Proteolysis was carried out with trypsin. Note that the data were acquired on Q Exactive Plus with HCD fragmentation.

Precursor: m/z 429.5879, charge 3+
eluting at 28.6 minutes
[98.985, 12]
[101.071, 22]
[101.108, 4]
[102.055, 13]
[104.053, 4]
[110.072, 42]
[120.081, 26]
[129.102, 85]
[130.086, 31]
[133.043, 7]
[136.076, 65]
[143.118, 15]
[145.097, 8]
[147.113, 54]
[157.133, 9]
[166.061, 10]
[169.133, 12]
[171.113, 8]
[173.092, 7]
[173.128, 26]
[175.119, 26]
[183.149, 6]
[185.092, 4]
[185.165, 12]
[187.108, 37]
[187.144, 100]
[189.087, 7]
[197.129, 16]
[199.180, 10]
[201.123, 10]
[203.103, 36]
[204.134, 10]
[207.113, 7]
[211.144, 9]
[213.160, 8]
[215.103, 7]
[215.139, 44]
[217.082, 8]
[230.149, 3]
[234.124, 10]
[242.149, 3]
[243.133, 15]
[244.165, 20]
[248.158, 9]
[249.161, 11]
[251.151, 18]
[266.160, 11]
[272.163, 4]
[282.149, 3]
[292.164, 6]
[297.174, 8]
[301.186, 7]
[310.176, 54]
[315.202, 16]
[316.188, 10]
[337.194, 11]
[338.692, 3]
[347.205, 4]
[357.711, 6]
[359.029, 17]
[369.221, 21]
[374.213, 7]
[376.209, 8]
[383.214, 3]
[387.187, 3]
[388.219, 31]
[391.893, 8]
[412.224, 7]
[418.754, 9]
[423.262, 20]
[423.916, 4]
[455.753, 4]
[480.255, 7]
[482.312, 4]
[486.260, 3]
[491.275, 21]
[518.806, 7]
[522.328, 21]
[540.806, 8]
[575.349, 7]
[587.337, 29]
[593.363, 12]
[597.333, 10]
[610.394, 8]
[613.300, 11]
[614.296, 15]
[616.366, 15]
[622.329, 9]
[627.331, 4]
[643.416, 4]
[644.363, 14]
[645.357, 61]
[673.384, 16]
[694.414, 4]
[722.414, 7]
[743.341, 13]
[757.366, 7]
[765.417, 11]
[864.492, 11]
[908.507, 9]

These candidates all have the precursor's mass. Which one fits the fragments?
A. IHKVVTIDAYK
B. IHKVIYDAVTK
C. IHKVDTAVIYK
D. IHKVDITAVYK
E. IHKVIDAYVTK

It's C: IHKVDTAVIYK. Per candidate, the matched b and y ions number 6 for A, 6 for B, 14 for C, 8 for D and 6 for E.

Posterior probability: 0.99
Matched peaks:
| m/z | ion |
|---|---|
| 147.113 | y1 |
| 310.176 | y2 |
| 423.262 | y3 |
| 522.328 | y4 |
| 593.363 | y5 |
| 694.414 | y6 |
| 908.507 | y8 |
| 518.806 | y9^2 |
| 587.337 | y10^2 |
| 391.893 | y10^3 |
| 251.151 | b2 |
| 297.174 | b5^2 |
| 765.417 | b7 |
| 383.214 | b7^2 |
| 864.492 | b8 |
| 129.102 | y1-H2O |
| 130.086 | y1-NH3 |
| 292.164 | y2-H2O |
| 338.692 | b6-H2O^2 |
| 374.213 | b7-H2O^2 |
| 423.916 | prec-NH3^3 |
| 272.163 | internal-TAV |
| 387.187 | internal-VDTA |
| 480.255 | internal-HKVD |
| 101.108 | immonium K |
| 110.072 | immonium H |
| 136.076 | immonium Y |